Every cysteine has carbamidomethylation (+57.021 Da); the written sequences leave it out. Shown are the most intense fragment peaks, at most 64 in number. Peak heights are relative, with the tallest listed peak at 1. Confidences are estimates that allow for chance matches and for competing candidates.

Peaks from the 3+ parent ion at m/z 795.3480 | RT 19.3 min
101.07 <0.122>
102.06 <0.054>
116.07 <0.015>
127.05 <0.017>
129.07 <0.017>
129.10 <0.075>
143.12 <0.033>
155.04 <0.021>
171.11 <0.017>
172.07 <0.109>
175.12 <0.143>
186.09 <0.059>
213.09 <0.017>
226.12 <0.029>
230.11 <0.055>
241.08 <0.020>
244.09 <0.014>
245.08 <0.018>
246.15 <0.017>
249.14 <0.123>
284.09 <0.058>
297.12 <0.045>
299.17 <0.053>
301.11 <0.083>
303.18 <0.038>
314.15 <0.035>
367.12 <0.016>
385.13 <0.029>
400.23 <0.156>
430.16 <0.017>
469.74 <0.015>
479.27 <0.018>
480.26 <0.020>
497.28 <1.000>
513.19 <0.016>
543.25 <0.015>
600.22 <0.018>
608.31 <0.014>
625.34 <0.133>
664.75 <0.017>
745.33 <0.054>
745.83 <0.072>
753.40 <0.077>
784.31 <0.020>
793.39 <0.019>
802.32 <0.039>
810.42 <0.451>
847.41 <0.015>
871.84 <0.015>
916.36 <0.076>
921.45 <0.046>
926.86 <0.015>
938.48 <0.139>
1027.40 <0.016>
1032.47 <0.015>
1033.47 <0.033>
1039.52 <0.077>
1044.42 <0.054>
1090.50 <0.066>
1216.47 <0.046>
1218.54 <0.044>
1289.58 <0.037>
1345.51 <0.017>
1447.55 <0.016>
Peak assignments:
y4: 497.28
y7: 810.42
y3: 400.23
y1: 175.12
y8: 938.48
y5: 625.34
y4^2: 249.14
Imm-Q: 101.07
b2: 172.07
b3: 301.11
y6: 753.40
y9: 1039.52
b8: 916.36
int QG: 186.09
b3-17: 284.09
int TQ: 230.11
b9: 1044.42
Imm-E: 102.06
b11: 1216.47
y8-17: 921.45
b7: 802.32
y2: 303.18
int QGQ: 314.15
y18-18^2: 1033.47
int QP: 226.12
b2-17: 155.04
b7-18: 784.31
y4-17: 480.26
y7-17: 793.39
int ED: 245.08
b11-17^2: 600.22
y4-18: 479.27
b12: 1345.51
b12-17^2: 664.75
b4: 430.16
b9-17: 1027.40
y8^2: 469.74
b16-17^2: 871.84
y5-17: 608.31
int NE: 244.09
Likeliest peptide: GNEEDKENQGDETQGQQPPQR (99%)
Modifications: none; Chemical formula: C93H146N32O42; Matched intensity: 83%; Backbone bonds with an ion: 16 of 20; Organism: Homo sapiens; Neutral mass: 2383.022 Da; Residues whose order the peaks leave open: G1-N2, D5-E7, G10-D11

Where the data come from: Organism of origin: Homo sapiens. The sample: method: strong cation exchange fractionation; extract: strong cation exchange peptide fraction; fraction: SCX fraction 2. Fragmented using HCD.